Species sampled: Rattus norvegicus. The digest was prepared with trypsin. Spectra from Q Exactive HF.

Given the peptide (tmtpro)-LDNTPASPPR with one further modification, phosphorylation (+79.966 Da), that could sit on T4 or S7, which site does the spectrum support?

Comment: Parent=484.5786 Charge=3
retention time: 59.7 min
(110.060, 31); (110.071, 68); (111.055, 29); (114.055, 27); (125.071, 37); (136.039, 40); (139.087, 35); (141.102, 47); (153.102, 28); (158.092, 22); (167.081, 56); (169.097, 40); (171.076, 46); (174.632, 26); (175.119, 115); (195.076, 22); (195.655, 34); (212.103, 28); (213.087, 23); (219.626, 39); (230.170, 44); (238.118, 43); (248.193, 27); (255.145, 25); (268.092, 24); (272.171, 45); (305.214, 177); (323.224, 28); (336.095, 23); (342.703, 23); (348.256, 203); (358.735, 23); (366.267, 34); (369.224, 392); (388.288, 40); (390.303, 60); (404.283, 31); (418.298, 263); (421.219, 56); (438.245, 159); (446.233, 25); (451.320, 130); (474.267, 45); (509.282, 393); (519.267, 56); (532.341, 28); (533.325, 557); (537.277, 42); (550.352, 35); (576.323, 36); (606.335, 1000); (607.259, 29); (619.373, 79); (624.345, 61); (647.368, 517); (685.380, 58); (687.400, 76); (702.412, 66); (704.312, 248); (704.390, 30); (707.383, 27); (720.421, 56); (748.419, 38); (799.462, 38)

y5 at 607.259, y6 at 704.312 and b4 at 748.419: consistent with S7, not with T4. The site is S7, that is, (tmtpro)-LDNTPAS(ph)PPR.

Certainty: 0.99
Annotation: int. PA-28 141.102 | y1-17 158.092 | int. PA 169.097 | y1 175.119 | y4-98^2+ 219.626 | y2-17 255.145 | y2 272.171 | cleaved tag 305.214 | int. PAS(ph) 336.095 | y3 369.224 | a1 390.303 | b1 418.298 | y4-98 438.245 | y5-98 509.282 | b2 533.325 | y6-98 606.335 | y5 607.259 | a3 619.373 | b3 647.368 | y6 704.312 | y7-98 707.383 | a4 720.421 | b4 748.419